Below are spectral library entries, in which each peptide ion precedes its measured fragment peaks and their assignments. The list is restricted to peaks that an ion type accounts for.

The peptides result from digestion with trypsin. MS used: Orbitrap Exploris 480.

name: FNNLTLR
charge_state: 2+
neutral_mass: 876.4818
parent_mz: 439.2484
              Mass Relative intensity         annotation
--------------------------------------------------------
           120.081                100              Imm-F
           175.118                  8                 y1
           245.093                  6             b2-NH3
           262.117                 12                 b2
           288.203                  9                 y2
           389.250                 18                 y3
           502.331                  9                 y4
           616.380                 32                 y5
           713.399                 11             y6-NH3
           730.420                 20                 y6
Chance of being right: 0.99

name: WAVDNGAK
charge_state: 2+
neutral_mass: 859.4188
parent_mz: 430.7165
              Mass Relative intensity         annotation
--------------------------------------------------------
           129.102                 17             y1-H2O
           130.086                  9             y1-NH3
           147.113                 16                 y1
           159.091                100              Imm-W
           218.150                  6                 y2
           230.129                 24                 a2
           258.124                 13                 b2
           275.172                 14                 y3
           287.098                  6       DNG internal
           358.137                  6      DNGA internal
           372.187                  7             y4-NH3
           389.214                 30                 y4
           422.204                 10   precursor-NH3^2+
           504.240                 29                 y5
           603.308                 43                 y6
           657.322                  5             y7-NH3
           674.346                 71                 y7
Chance of being right: 0.99

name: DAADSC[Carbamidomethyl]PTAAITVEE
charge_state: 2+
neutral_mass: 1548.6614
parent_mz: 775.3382
              Mass Relative intensity         annotation
--------------------------------------------------------
           130.050                 10             y1-H2O
           148.060                 21                 y1
           159.076                 15                 a2
           173.129                 19     TV-CO internal
           187.071                 34                 b2
           201.123                 22        TV internal
           229.118                 21        VE internal
           248.070                  4 SC[Carbamidomethyl] internal
           258.108                 13                 b3
           259.092                100             y2-H2O
           270.145                  4       PTA internal
           277.103                 25                 y2
           330.165                  7       TVE internal
           341.181                 19      PTAA internal
           363.098                  4 DSC[Carbamidomethyl] internal
           373.136                 12                 b4
           376.170                  6                 y3
           454.268                 11     PTAAI internal
           460.167                  7                 b5
           477.214                  7                 y4
           555.314                  6    PTAAIT internal
           602.190                  5             b6-H2O
           620.191                  8                 b6
           871.329                  8             b9-H2O
           889.328                  9                 b9
           942.365                  8            b10-H2O
           960.372                 16                b10
Chance of being right: 0.99

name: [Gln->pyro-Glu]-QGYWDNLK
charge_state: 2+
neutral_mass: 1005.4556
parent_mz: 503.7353
              Mass Relative intensity         annotation
--------------------------------------------------------
           129.102                 12             y1-H2O
           130.087                 10             y1-NH3
           136.076                100              Imm-Y
           147.112                 21                 y1
           159.092                 85              Imm-W
           260.197                 12                 y2
           329.665                 14          y5-NH3^2+
           374.239                 16                 y3
           489.268                 51                 y4
           675.346                 31                 y5
Chance of being right: 0.99

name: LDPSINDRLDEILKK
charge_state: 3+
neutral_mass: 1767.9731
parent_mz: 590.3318
              Mass Relative intensity         annotation
--------------------------------------------------------
           129.102                100             y1-H2O
           147.113                 33                 y1
           201.123                 54                 a2
           229.120                 18                 b2
           275.206                 15                 y2
           456.233                 11              b8^2+
           514.294                 71             y13^3+
           622.355                 14             y10^2+
           678.895                 13             y11^2+
           679.398                 18         y11^2+ 13C
           722.410                 55             y12^2+
           770.936                 72             y13^2+
Chance of being right: 0.99